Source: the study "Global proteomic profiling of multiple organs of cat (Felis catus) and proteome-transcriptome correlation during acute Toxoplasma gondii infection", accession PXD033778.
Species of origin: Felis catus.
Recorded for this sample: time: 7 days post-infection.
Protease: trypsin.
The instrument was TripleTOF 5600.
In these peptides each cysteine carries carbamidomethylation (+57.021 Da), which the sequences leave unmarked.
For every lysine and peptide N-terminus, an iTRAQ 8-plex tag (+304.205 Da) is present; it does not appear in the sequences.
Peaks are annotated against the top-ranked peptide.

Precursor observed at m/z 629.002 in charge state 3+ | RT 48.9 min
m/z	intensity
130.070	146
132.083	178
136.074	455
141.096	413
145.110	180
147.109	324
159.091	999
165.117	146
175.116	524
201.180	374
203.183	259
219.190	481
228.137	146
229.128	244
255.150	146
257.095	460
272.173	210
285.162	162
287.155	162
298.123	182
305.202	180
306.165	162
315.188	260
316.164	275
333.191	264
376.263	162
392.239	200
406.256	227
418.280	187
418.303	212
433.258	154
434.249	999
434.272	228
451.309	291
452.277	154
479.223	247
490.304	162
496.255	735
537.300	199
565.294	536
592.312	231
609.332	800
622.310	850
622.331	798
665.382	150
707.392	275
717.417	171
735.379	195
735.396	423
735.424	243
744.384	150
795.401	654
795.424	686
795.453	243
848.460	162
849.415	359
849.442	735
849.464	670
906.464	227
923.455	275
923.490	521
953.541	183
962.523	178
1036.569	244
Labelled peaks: 175.116 [y1+], 333.191 [y3+], 496.255 [y4+], 609.332 [y5+], 795.424 [y6+], 923.490 [y7+], 1036.569 [y8+], 434.249 [b1+], 565.294 [b2+], 622.310 [b3+], 735.396 [b4+], 849.442 [b5+], 962.523 [b6+], 229.128 [y2-NH3+], 316.164 [y3-NH3+], 479.223 [y4-NH3+], 592.312 [y5-NH3+], 906.464 [y7-NH3+], 406.256 [a1+], 537.300 [a2+], 136.074 [Imm-Y], 159.091 [Imm-W]
Rank 1: EMGLNLQWLYSAR
ID confidence: near certain, 99%
Modifications: only the fixed ones
Formula: C78[13C]7H133N22[15N]O23S
Calculated monoisotopic mass: 1883.9871 Da
Cleavages seen: 11 of 12
Observed mass: 1883.984 Da
Residues whose order the peaks leave open: S11-A12